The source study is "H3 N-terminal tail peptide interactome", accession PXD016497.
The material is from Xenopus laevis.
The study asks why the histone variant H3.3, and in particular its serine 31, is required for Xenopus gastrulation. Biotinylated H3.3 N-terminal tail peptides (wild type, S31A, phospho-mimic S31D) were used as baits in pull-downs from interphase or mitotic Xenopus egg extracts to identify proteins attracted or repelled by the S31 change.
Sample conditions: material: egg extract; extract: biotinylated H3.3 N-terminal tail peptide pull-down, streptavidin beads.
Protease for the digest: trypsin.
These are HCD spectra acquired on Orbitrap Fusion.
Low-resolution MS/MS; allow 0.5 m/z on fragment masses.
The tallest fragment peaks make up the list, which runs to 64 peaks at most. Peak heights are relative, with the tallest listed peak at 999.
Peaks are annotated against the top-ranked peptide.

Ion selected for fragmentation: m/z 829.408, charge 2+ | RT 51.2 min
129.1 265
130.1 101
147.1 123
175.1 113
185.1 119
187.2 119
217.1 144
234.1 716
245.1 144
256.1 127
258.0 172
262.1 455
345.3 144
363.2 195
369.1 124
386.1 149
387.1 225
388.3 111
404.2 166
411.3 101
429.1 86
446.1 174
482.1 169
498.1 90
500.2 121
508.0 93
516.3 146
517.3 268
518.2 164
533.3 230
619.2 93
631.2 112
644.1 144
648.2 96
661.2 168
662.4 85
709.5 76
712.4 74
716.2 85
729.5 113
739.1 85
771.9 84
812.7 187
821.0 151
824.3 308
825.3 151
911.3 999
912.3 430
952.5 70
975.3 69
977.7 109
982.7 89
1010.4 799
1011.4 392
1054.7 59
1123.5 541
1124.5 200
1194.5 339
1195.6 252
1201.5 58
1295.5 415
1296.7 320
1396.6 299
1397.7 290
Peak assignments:
mz,ion
147.1,y1
404.2,y3
533.3,y4
661.2,y5
824.3,y6
911.3,y7
1010.4,y8
1123.5,y9
1194.5,y10
1295.5,y11
1396.6,y12
262.1,b2
363.2,b3
648.2,b6
129.1,y1-H2O
258.0,y2-H2O
386.1,y3-H2O
387.1,y3-NH3
644.1,y5-NH3
245.1,b2-NH3
446.1,b4-H2O
517.3,b5-H2O
631.2,b6-NH3
234.1,a2
662.4,y5 13C
825.3,y6 13C
912.3,y7 13C
1011.4,y8 13C
1124.5,y9 13C
1195.6,y10 13C
1296.7,y11 13C
1397.7,y12 13C
Call: NFTTALVSYQEQEK (firm)
Modifications: none
Bonds covered: 11 of 13
Measured neutral mass: 1656.801 Da